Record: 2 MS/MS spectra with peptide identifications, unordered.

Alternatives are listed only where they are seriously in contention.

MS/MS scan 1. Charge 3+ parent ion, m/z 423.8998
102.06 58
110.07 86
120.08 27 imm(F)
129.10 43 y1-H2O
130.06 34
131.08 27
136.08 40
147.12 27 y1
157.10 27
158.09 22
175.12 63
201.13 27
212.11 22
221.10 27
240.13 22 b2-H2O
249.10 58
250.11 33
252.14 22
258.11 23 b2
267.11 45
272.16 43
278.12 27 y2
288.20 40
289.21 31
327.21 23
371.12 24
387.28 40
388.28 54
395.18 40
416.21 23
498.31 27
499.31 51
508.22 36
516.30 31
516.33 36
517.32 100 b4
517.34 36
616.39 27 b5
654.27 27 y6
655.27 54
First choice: KEKMVSAAFMK
ID confidence: firm, 99%
Molecular formula: C56H96N14O15S2
Calculated monoisotopic mass: 1268.6621 Da
From protein: DNA replication licensing factor MCM3 (Mcm3, P25206)

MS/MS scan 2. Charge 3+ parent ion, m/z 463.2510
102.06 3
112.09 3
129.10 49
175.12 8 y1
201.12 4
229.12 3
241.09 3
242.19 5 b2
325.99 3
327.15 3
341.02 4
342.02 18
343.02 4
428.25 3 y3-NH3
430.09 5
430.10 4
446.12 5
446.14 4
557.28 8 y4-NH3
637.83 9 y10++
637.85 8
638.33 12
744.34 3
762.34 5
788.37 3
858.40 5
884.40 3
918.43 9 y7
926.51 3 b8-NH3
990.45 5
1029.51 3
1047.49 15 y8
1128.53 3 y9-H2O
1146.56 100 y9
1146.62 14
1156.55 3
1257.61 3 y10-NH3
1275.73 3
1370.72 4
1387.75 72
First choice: IKVENTEENRR
ID confidence: good, 90%
Molecular formula: C56H98N20O21
Calculated monoisotopic mass: 1386.7215 Da

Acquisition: Sample origin: Mus musculus. Methanol whole-cell extracts of mouse intestinal tissue, dried and trypsin-digested, desalted; nanoLC on a 700 mm C18 ULTRON HF-ODS column with a TripleTOF 5600; label-free quantification with 2DICAL and a Mascot search. The protease used was trypsin. Instrument for these spectra: TripleTOF 5600. Expect fragment mass errors of up to 0.5 m/z.